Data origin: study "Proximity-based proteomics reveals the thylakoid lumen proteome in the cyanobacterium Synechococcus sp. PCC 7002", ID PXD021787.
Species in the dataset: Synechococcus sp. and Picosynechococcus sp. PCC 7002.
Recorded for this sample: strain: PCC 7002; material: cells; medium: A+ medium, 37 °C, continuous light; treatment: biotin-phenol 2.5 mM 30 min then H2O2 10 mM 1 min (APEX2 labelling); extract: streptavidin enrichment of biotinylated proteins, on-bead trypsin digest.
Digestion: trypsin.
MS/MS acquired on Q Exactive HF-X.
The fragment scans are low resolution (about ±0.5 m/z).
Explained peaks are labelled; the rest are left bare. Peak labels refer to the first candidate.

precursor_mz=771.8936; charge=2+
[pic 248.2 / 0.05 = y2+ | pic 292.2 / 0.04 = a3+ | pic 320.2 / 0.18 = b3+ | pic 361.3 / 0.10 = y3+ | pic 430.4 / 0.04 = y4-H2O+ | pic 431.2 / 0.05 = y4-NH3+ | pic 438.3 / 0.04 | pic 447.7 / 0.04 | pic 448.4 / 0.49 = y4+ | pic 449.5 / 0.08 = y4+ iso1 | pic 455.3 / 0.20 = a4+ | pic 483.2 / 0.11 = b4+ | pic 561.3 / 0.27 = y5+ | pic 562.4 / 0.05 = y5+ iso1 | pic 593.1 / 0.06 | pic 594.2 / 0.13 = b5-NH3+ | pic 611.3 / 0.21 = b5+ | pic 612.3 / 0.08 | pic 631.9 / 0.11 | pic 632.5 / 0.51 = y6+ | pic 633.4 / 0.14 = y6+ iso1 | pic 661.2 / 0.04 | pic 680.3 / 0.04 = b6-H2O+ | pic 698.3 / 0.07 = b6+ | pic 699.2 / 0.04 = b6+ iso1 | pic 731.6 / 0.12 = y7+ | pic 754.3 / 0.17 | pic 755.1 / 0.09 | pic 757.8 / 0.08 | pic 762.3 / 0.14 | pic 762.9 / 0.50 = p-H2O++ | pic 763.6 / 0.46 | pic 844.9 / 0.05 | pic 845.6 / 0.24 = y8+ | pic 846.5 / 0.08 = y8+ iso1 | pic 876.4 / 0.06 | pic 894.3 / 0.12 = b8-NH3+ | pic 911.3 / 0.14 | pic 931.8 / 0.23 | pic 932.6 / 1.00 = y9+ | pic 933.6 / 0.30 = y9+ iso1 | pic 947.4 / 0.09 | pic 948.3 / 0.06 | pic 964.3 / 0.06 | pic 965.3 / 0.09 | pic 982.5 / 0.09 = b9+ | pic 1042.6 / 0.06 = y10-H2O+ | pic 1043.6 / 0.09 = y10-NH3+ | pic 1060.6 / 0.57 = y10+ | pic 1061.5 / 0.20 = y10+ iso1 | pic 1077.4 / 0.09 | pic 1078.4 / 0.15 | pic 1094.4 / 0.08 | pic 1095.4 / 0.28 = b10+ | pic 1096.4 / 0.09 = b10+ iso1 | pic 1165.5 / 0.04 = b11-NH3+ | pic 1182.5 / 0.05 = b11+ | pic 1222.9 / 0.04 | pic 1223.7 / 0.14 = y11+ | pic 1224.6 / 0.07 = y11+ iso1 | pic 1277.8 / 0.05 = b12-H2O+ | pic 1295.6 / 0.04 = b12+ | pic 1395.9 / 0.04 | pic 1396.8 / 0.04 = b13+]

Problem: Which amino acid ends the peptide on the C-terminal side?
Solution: Lysine (K)

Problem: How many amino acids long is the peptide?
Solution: A total of 14 residues.

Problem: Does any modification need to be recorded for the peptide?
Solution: No, nothing to report.

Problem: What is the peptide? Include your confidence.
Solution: FGDYQSNVALSLTK (confidence 0.99)